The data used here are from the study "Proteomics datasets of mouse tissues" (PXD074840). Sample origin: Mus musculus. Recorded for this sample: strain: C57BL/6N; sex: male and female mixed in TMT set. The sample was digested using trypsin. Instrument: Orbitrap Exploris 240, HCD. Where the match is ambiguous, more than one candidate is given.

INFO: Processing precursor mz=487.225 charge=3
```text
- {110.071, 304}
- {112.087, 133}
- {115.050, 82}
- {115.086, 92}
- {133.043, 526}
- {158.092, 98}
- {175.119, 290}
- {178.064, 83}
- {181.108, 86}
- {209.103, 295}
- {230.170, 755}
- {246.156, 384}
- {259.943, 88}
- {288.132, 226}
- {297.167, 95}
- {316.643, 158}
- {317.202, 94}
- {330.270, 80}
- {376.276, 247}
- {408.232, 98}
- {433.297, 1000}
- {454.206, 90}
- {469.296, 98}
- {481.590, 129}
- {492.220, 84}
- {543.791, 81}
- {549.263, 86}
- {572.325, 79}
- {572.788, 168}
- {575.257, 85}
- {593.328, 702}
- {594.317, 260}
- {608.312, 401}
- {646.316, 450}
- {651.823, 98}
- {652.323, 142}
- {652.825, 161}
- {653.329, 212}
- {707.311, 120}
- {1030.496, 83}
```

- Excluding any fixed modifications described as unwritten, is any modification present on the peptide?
  Yes - carbamidomethylation on C9, carbamidomethylation on C10 and a TMT 6/10/11-plex tag on K12.

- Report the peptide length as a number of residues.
  A total of 12 residues.

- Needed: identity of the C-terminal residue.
  K (lysine).

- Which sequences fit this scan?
  HAPEGTGGC(+57.02)C(+57.02)GK(+229.16) [99%]

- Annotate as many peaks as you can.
  110.07 = immonium H; 133.04 = immonium C(cam); 181.11 = a2; 209.10 = b2; 230.17 = cleaved tag; 288.13 = b6-H2O^2; 297.17 = y3^2; 316.64 = b7-H2O^2; 376.28 = y1; 433.30 = y2; 492.22 = b5; 575.26 = b6-H2O; 593.33 = y3; 707.31 = b8